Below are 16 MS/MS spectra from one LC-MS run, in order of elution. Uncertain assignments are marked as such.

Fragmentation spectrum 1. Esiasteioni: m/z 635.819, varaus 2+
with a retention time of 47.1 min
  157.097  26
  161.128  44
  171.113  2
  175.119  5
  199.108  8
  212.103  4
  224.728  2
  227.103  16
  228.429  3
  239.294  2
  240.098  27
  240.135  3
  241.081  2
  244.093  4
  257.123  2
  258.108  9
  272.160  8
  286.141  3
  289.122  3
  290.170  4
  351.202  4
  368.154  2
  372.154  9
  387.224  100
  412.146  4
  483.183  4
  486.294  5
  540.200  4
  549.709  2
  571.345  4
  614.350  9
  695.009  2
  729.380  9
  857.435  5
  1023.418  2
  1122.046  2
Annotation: {"290.170": "y2", "387.224": "y3", "486.294": "y4", "614.350": "y6", "729.380": "y7", "857.435": "y8", "157.097": "b2", "286.141": "b3", "272.160": "y2-H2O", "171.113": "int AV", "240.098": "int EQ-H2O", "244.093": "int QD", "257.123": "int QQ", "258.108": "int EQ", "372.154": "int QQD"}
Ranking:
- GVEQQDGAVPE[Methyl]K	likely
- GVEQQDGAVPEK[Methyl]	unlikely
The peaks do not settle the modification site.

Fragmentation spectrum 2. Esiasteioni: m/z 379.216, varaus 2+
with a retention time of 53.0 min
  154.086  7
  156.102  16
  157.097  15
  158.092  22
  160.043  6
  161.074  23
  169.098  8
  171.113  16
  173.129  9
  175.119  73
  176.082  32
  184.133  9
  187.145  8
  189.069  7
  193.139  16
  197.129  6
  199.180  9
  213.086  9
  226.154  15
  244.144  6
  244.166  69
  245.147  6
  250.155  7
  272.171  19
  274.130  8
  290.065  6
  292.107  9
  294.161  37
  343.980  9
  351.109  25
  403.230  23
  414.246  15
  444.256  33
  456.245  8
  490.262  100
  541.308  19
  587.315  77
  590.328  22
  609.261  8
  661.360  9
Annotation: {"175.119": "y1", "403.230": "y3", "490.262": "y4", "587.315": "y5", "294.161": "y5^2", "171.113": "b2", "158.092": "y1-NH3", "250.155": "b3-H2O"}
Ranking:
- GIPSS[Formyl]LR	probable

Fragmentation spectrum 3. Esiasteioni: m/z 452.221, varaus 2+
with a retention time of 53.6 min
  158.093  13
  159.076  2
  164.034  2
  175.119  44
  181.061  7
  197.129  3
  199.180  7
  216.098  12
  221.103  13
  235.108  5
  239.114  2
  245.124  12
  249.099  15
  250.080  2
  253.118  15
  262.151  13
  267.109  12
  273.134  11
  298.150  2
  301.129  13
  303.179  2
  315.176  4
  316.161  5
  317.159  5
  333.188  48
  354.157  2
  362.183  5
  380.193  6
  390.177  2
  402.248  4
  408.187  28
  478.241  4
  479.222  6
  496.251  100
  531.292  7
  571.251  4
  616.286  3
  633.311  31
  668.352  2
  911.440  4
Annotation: {"175.119": "y1", "262.151": "y2", "333.188": "y3", "496.251": "y4", "633.311": "y5", "317.159": "y5^2", "408.187": "b3", "571.251": "b4", "158.093": "y1-NH3", "245.124": "y2-NH3", "315.176": "y3-H2O", "316.161": "y3-NH3", "478.241": "y4-H2O", "479.222": "y4-NH3", "616.286": "y5-NH3", "253.118": "b2-H2O", "390.177": "b3-H2O", "380.193": "a3", "159.076": "int AS", "235.108": "int YA", "239.114": "int EH-CO", "249.099": "int EH-H2O", "267.109": "int EH", "273.134": "int HY-CO", "301.129": "int HY"}
Ranking:
- [Formyl]-IEHYASR	probable

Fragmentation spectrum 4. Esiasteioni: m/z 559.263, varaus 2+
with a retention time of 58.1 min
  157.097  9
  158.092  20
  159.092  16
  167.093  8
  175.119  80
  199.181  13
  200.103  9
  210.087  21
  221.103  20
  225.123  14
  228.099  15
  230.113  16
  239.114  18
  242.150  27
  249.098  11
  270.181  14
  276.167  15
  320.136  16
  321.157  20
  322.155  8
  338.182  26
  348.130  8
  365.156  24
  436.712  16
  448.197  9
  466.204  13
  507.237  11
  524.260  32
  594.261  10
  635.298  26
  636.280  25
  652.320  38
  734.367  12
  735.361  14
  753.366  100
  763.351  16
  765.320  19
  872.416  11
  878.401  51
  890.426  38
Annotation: {"175.119": "y1", "338.182": "y2", "524.260": "y3", "652.320": "y4", "753.366": "y5", "890.426": "y6", "228.099": "b2", "365.156": "b3", "466.204": "b4", "594.261": "b5", "158.092": "y1-NH3", "321.157": "y2-NH3", "507.237": "y3-NH3", "635.298": "y4-NH3", "735.361": "y5-H2O", "872.416": "y6-H2O", "436.712": "y6-H2O^2", "210.087": "b2-H2O", "348.130": "b3-NH3", "448.197": "b4-H2O", "200.103": "a2", "221.103": "int HT-H2O", "230.113": "int TQ", "239.114": "int HT", "159.092": "Imm-W"}
Ranking:
- [Formyl]-AQHTQWYR	probable

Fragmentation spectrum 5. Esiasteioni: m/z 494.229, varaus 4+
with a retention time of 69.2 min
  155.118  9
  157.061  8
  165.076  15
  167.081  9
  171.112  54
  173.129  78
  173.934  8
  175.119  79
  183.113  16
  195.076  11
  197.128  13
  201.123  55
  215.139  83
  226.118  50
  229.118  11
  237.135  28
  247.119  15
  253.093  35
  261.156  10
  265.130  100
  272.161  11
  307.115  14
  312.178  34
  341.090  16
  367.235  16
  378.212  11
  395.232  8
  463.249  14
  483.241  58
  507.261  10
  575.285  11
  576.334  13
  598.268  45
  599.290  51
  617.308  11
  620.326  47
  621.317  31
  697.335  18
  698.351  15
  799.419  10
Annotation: {"175.119": "y1", "312.178": "y2", "483.241": "y4", "598.268": "y5", "697.335": "y6", "265.130": "b2", "378.212": "b3", "507.261": "b4", "247.119": "b2-H2O", "237.135": "a2"}
Ranking:
- [Formyl]-VHLENM[Oxidation]GSHDIVDGNHR	probable

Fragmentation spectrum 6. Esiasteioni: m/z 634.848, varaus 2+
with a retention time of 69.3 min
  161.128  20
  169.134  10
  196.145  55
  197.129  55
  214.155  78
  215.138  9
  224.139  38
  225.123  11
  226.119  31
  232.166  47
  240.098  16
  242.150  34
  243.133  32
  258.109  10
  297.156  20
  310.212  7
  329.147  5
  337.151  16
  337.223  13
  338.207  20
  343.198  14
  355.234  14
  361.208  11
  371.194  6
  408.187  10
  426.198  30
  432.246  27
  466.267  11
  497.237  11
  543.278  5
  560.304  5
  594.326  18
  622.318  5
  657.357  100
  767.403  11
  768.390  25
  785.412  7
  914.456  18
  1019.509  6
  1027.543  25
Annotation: none made
Ranking: unidentified

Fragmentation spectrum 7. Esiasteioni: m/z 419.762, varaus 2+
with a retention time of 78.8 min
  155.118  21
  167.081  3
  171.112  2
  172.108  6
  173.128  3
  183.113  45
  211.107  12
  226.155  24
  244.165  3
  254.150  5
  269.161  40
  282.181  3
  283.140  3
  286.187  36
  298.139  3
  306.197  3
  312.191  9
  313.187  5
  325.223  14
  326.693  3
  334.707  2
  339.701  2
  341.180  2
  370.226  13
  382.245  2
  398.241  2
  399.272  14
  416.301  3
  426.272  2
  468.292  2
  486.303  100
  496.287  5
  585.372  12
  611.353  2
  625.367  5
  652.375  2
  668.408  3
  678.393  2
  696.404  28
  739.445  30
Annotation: none made
Ranking: unknown

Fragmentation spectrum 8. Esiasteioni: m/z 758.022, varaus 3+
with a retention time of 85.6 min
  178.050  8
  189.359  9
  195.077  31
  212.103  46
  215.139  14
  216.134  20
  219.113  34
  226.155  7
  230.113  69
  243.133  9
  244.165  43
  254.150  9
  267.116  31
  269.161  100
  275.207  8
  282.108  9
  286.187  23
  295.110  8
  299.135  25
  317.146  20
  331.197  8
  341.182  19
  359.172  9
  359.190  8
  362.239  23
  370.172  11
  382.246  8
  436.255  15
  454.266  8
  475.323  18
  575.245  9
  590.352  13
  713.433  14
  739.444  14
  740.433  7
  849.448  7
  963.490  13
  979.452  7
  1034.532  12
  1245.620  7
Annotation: {"275.207": "y2", "362.239": "y3", "475.323": "y4", "590.352": "y5", "849.448": "y7", "963.490": "y8", "1034.532": "y9", "230.113": "b2", "317.146": "b3", "1245.620": "y11-CH4SO", "212.103": "b2-H2O", "299.135": "b3-H2O", "370.172": "b4-H2O", "359.172": "int PNF", "575.245": "int PNFTD"}
Ranking:
- TQSAPNFTDM[Oxidation]QANC[Carbamidomethyl]VDISKK with an M+1 precursor	probable

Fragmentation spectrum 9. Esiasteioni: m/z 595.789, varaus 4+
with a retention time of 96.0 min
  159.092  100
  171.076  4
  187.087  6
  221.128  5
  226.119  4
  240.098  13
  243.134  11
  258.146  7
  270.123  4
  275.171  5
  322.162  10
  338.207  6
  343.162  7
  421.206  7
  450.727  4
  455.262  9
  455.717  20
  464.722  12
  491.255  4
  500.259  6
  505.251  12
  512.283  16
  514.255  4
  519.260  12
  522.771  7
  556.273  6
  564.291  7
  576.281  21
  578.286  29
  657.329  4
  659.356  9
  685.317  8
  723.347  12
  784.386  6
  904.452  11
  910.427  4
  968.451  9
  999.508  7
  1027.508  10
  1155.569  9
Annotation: {"275.171": "y2", "519.260": "y4", "576.281": "y5", "723.347": "y6", "968.451": "y9", "322.162": "b2", "556.273": "b4", "685.317": "b5", "343.162": "b5^2", "784.386": "b6", "421.206": "b7^2", "464.722": "b8^2", "1027.508": "b9", "514.255": "b9^2", "1155.569": "b10", "578.286": "b10^2", "258.146": "y2-NH3", "455.262": "y4-CH4SO", "512.283": "y5-CH4SO", "659.356": "y6-CH4SO", "904.452": "y9-CH4SO", "910.427": "b8-H2O", "455.717": "b8-H2O^2", "505.251": "b9-H2O^2", "999.508": "a9", "159.092": "Imm-W"}
Ranking:
- [Formyl]-HRPHEVGSVQWAGSTFGPM[Oxidation]QK	probable

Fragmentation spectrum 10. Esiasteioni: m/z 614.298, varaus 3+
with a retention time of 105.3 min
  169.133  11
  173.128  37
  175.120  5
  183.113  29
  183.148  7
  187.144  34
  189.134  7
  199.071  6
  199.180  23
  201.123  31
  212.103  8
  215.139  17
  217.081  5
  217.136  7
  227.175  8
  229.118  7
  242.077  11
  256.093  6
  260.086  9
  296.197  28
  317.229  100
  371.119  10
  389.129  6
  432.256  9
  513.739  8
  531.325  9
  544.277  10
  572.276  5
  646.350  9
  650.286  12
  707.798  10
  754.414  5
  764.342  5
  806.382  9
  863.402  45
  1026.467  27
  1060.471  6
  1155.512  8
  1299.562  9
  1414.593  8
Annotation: {"189.134": "y1", "317.229": "y2", "432.256": "y3", "531.325": "y4", "646.350": "y5", "806.382": "y6", "863.402": "y7", "1026.467": "y8", "513.739": "y8^2", "1155.512": "y9", "1299.562": "y11", "650.286": "y11^2", "1414.593": "y12", "707.798": "y12^2", "764.342": "y13^2", "201.123": "b2", "183.113": "b2-H2O", "296.197": "b3-H2O", "173.128": "a2", "187.144": "int TL-CO", "199.071": "int SE-H2O", "199.180": "int LL-CO", "215.139": "int TL", "217.081": "int SE", "227.175": "int LL", "229.118": "int LD", "242.077": "int DGS-H2O", "260.086": "int DGS", "389.129": "int DGSE"}
Ranking:
- VTLLDGSEYGC[Carbamidomethyl]DVDKR[Methyl]	possible
- VTLLDGSEYGC[Carbamidomethyl]DVDK[Methyl]R	unlikely
The peaks do not settle the modification site.

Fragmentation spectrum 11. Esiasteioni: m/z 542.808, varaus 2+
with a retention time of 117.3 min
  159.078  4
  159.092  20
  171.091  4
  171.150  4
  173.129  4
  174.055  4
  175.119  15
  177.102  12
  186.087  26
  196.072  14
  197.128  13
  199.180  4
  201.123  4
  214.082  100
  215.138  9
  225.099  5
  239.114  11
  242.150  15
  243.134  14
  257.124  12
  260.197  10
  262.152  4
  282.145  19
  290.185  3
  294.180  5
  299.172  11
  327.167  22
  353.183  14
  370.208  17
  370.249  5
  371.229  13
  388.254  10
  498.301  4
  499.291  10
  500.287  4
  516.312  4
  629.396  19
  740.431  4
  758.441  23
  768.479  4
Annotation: {"260.197": "y2", "388.254": "y3", "516.312": "y4", "629.396": "y5", "758.441": "y6", "214.082": "b2", "327.167": "b3", "371.229": "y3-NH3", "498.301": "y4-H2O", "499.291": "y4-NH3", "740.431": "y6-H2O", "196.072": "b2-H2O", "186.087": "a2", "299.172": "a3", "215.138": "int LE-CO", "242.150": "int QL", "243.134": "int LE", "257.124": "int QQ", "370.208": "int LQQ"}
Ranking:
- [Formyl]-GQLELQQLK	probable

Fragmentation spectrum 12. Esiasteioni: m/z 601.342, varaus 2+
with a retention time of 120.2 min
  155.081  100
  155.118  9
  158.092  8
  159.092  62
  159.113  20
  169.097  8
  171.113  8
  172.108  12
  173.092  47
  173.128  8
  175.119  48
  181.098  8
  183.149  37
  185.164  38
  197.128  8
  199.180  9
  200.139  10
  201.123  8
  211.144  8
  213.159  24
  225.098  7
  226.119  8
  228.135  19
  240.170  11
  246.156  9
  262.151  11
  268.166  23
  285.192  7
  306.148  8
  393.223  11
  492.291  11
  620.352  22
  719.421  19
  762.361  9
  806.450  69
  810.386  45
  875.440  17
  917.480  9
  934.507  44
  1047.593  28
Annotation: {"246.156": "y2", "393.223": "y3", "492.291": "y4", "620.352": "y5", "719.421": "y6", "806.450": "y7", "934.507": "y8", "1047.593": "y9", "155.081": "b2", "268.166": "b3", "172.108": "y1-NH3", "917.480": "y8-NH3", "240.170": "a3", "183.149": "int PL-CO", "200.139": "int VQ-CO", "211.144": "int PL", "228.135": "int VQ"}
Ranking:
- GPLQSVQVFGR[Methyl]	likely

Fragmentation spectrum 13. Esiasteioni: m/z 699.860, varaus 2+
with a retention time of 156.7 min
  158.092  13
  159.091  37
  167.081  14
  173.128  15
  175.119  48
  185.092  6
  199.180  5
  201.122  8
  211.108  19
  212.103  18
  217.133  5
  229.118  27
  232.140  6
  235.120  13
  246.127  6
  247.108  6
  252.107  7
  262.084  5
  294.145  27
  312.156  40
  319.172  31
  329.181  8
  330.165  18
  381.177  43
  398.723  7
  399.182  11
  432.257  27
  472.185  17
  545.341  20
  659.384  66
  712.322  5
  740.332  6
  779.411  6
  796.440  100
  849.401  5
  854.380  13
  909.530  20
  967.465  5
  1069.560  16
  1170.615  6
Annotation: {"175.119": "y1", "232.140": "y2", "319.172": "y3", "432.257": "y4", "545.341": "y5", "659.384": "y6", "796.440": "y7", "398.723": "y7^2", "909.530": "y8", "1069.560": "y9", "1170.615": "y10", "229.118": "b2", "330.165": "b3", "740.332": "b6", "854.380": "b7", "967.465": "b8", "158.092": "y1-NH3", "779.411": "y7-NH3", "211.108": "b2-H2O", "312.156": "b3-H2O", "472.185": "b4-H2O", "201.122": "a2", "252.107": "int HN", "262.084": "int TC[Carbamidomethyl]"}
Ranking:
- [Formyl]-VTTC[Carbamidomethyl]IHNILSGR	probable

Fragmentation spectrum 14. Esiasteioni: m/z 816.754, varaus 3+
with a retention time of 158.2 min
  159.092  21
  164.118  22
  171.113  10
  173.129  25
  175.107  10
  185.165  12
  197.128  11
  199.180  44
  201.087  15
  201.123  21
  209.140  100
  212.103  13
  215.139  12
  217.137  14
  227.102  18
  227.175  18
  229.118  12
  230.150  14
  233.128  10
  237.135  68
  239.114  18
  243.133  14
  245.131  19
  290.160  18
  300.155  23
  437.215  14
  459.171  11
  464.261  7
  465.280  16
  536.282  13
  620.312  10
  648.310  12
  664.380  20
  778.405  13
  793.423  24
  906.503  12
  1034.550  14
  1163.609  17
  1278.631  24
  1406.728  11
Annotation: {"464.261": "y3", "664.380": "y5", "793.423": "y6", "906.503": "y7", "1034.550": "y8", "1163.609": "y9", "1278.631": "y10", "1406.728": "y11", "237.135": "b2", "437.215": "b4", "536.282": "b5", "778.405": "b7", "290.160": "b3-H2O", "209.140": "a2", "171.113": "int VA", "173.129": "int SL-CO", "201.087": "int AE", "201.123": "int SL", "215.139": "int LE-CO", "229.118": "int EV", "230.150": "int TK", "243.133": "int LE", "300.155": "int VAE"}
Ranking:
- HVAEVLEYTKDEQLESLFQR[Methyl]	probable

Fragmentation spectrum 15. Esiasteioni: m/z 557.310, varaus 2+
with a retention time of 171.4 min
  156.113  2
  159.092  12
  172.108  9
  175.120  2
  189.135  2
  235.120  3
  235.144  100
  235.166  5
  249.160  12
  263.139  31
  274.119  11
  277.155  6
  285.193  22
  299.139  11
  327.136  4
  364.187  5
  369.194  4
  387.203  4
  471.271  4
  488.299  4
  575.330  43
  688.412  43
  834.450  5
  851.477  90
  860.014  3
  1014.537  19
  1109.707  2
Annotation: {"189.135": "y1", "488.299": "y3", "575.330": "y4", "688.412": "y5", "851.477": "y6", "1014.537": "y7", "263.139": "b2", "172.108": "y1-NH3", "285.193": "y2-NH3", "471.271": "y3-NH3", "834.450": "y6-NH3", "235.144": "a2", "249.160": "int YL-CO", "274.119": "int SW", "277.155": "int YL", "299.139": "int YY-CO", "327.136": "int YY", "364.187": "int YLS", "369.194": "int LSW-H2O", "387.203": "int LSW", "159.092": "Imm-W"}
Ranking:
- VYYLSWLR[Methyl]	probable

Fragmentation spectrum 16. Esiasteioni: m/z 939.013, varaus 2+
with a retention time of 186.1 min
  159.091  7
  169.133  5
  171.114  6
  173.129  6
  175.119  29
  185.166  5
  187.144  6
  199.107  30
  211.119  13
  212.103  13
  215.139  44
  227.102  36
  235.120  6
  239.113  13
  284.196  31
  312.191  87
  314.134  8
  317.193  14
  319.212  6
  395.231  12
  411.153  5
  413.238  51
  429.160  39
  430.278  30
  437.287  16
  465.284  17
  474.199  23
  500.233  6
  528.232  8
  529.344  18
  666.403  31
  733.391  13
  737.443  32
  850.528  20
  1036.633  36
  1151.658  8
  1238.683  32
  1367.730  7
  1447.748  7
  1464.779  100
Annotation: {"175.119": "y1", "317.193": "y3", "430.278": "y4", "529.344": "y5", "666.403": "y6", "737.443": "y7", "850.528": "y8", "1036.633": "y10", "1151.658": "y11", "1238.683": "y12", "1367.730": "y13", "1464.779": "y14", "199.107": "b2", "312.191": "b3", "413.238": "b4", "1447.748": "b14", "395.231": "b4-H2O", "171.114": "a2", "284.196": "a3", "187.144": "int LT-CO", "215.139": "int LT", "227.102": "int PE", "314.134": "int PES", "429.160": "int PESD", "528.232": "int PESDV"}
Ranking:
- [Formyl]-GLLTPESDVSIAHVLAAR	probable

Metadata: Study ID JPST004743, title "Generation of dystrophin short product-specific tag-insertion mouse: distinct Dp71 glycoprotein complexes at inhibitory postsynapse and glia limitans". The sample is from Mus musculus. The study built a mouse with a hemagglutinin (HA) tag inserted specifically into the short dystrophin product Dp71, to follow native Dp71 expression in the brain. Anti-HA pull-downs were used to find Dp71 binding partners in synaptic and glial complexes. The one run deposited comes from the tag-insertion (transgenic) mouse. For digestion, trypsin was used. The instrument in this experiment was Q Exactive; ions were fragmented by HCD.